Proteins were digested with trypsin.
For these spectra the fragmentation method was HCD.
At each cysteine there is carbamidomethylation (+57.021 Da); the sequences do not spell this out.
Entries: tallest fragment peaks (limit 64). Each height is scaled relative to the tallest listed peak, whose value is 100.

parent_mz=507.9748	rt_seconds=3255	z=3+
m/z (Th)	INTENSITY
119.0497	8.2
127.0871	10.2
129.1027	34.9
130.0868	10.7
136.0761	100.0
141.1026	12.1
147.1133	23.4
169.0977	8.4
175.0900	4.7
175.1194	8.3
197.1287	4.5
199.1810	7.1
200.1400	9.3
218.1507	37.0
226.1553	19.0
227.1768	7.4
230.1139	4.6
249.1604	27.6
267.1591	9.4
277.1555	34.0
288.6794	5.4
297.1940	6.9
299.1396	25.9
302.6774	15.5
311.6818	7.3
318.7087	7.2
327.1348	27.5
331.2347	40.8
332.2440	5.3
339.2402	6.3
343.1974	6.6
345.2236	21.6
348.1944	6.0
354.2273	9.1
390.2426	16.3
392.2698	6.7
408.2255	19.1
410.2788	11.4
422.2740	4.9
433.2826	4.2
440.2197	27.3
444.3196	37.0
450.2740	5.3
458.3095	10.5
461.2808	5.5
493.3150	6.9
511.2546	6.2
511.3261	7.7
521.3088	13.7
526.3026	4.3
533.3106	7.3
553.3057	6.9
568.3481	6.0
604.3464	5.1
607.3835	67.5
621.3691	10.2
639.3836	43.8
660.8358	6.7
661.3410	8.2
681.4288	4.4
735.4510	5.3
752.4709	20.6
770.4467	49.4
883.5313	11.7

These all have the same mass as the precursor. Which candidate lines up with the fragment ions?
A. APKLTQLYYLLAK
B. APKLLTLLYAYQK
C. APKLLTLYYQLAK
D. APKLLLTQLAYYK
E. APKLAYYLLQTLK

Pick A, APKLTQLYYLLAK.

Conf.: almost certain, 99%
Ion assignments: imm(Y) 136.08, y5 607.38, y6 770.45, b6 639.38, y3 331.23, y2 218.15, y4 444.32, y1-H2O 129.10, internal LY 277.16, internal LY-CO 249.16, internal YY 327.13, internal LYY 440.22, internal YY-CO 299.14, y1 147.11, b7 752.47, internal PK 226.16, internal YLL 390.24, a2 141.10, y7 883.53, b4 410.28, y1-NH3 130.09, b6-H2O 621.37, y2-H2O 200.14, b2 169.10, b5 511.33, internal LL 227.18, b6-NH3++ 311.68, internal LL-CO 199.18, b3 297.19, b5-H2O 493.32, internal LYYL 553.31, b4-H2O 392.27, internal LTQ 343.20, internal PKL 339.24, internal PKLTQ 568.35, internal YLLA 461.28, internal TQ 230.11, b4-NH3++ 197.13, internal PKLTQL 681.43